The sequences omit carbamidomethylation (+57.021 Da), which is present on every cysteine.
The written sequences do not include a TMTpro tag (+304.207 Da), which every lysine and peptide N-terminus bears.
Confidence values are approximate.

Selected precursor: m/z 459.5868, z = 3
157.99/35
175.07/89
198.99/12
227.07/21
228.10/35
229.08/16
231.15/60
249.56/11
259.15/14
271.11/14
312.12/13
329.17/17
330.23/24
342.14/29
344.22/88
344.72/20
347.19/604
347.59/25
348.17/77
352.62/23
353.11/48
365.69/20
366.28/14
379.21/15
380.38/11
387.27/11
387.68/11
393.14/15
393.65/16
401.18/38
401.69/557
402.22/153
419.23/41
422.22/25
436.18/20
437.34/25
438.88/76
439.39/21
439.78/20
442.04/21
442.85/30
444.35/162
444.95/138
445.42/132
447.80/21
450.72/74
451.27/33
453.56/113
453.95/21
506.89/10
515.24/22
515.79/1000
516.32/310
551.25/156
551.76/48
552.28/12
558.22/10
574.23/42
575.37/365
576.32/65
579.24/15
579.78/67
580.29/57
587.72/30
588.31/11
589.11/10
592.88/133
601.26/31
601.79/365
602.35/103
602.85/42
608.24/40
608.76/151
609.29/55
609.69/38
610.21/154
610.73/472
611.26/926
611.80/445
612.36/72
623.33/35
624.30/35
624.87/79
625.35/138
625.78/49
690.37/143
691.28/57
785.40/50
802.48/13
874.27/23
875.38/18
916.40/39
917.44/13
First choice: RPEDLDATR - 99%
Elemental formula: C51[13C]7H98N16[15N]2O20
Monoisotopic mass: 1375.7380 Da
Bonds covered: 6 of 8
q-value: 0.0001
Measured neutral mass: 1375.739 Da
Order not shown by the fragments: P2-E3, L5-D6
Peak assignments:
  175.07 y1
  344.22 b3++
  347.19 y3
  401.69 b4++
  453.56 p-H2O+++
  515.79 b6++
  551.25 b7++
  575.37 y5
  576.32 y5 13C
  592.88 b8-H2O++
  601.79 b8++
  690.37 y6
  691.28 y6 13C
  916.40 y8
  917.44 y8 13C

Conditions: Organism: Streptomyces formicae. Conditions of this sample: material: whole-cell biomass; medium: SFM agar; time: 5 days growth. Protease for the digest: trypsin. Peptides were fragmented with CID and the spectra were recorded on Orbitrap Eclipse. The fragment scans are low resolution (about ±0.5 m/z).